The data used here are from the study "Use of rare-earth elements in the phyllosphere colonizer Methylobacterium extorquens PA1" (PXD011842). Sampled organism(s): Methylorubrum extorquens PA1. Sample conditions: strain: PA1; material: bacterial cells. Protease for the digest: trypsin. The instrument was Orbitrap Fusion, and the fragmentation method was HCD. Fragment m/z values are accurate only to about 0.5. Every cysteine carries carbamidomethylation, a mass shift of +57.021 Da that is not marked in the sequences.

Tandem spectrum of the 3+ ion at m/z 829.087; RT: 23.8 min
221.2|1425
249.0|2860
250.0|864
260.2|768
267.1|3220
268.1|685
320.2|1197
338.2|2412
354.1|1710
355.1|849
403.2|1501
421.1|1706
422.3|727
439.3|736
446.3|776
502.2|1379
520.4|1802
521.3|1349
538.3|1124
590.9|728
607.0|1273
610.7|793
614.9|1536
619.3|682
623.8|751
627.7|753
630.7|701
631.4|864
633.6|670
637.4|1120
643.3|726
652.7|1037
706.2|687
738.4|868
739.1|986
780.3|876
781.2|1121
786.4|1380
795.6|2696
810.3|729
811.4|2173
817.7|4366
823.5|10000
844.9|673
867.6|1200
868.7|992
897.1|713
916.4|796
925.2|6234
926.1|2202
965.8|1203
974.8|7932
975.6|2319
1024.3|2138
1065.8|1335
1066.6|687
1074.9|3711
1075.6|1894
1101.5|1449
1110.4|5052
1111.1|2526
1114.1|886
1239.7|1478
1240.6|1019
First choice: EHATVVGSDGGHVGTVDHVGKGEIK
Confidence: 99%
Mods: none
Formula: C105H169N33O37
Explained intensity: 60%
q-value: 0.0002
Residues the ladder does not order: E1-H2, G7-D9, H12-V13, T15-V16, H18-V19, G20-K21, G22-E23, I24-K25
Fragment assignments: 260.2 y2; 446.3 y4; 631.4 y6; 867.6 y8; 1239.7 y12; 738.4 y14(2+); 795.6 y16(2+); 925.2 y19(2+); 974.8 y20(2+); 1024.3 y21(2+); 1074.9 y22(2+); 1110.4 y23(2+); 267.1 b2; 338.2 b3; 439.3 b4; 538.3 b5; 637.4 b6; 623.8 b13(2+); 652.7 b14(2+); 502.2 b16(3+); 1065.8 y22-18(2+); 320.2 b3-18; 421.1 b4-18; 520.4 b5-18; 614.9 b13-18(2+); 643.3 b14-18(2+); 786.4 y24(3+) or y16-18(2+); 823.5 prec-18(3+); 1240.6 y12 13C